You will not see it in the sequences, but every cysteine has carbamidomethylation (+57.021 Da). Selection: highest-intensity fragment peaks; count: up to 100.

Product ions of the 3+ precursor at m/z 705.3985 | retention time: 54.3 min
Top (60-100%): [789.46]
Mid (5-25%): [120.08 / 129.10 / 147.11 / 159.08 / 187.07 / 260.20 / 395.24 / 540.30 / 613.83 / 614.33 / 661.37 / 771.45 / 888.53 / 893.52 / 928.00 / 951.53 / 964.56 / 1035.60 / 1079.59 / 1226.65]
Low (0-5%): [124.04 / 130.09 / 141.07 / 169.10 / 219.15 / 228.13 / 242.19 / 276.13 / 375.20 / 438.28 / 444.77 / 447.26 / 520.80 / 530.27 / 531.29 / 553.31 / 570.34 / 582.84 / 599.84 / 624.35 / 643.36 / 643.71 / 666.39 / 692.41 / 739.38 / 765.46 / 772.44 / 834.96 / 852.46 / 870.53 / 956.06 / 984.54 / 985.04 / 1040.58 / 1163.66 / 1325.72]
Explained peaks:
- 789.46: y6
- 260.20: y2
- 951.53: b9
- 1035.60: y8
- 1079.59: b10
- 888.53: y7
- 928.00: b16 2+
- 187.07: b2
- 120.08: immonium F
- 614.33: b11 2+ 13C
- 159.08: a2
- 1226.65: b11
- 964.56: y16 2+
- 540.30: b10 2+
- 147.11: y1
- 613.83: b11 2+
- 771.45: y6-H2O
- 395.24: y6 2+
- 129.10: y1-H2O
- 1325.72: b12
- 739.38: b7
- 852.46: b8
- 130.09: y1-NH3
- 530.27: int(PFRE)
- 666.39: int(PALRDI)
- 643.36: int(PFREL)
- 772.44: y6-NH3
- 1163.66: y9
- 553.31: int(PALRD)
- 228.13: int(VQ)
- 375.20: int(VQF)
- 985.04: b17 2+ 13C
- 242.19: y2-H2O
- 276.13: int(QF)
- 692.41: y5
- 984.54: b17 2+
- 624.35: b6
- 956.06: y16-NH3 2+
- 169.10: int(PA)
- 438.28: int(PALR)
- 444.77: y7 2+
- 870.53: y7-H2O
- 531.29: b10-H2O 2+
Best match: GEPALRDIVQFVPFRELK (prob. 99%)
Elemental formula: C98H156N26O26; Matched intensity: 87%; Taxon: Homo sapiens

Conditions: Sample organism: Homo sapiens. Digested with trypsin. Method used for fragmentation: HCD.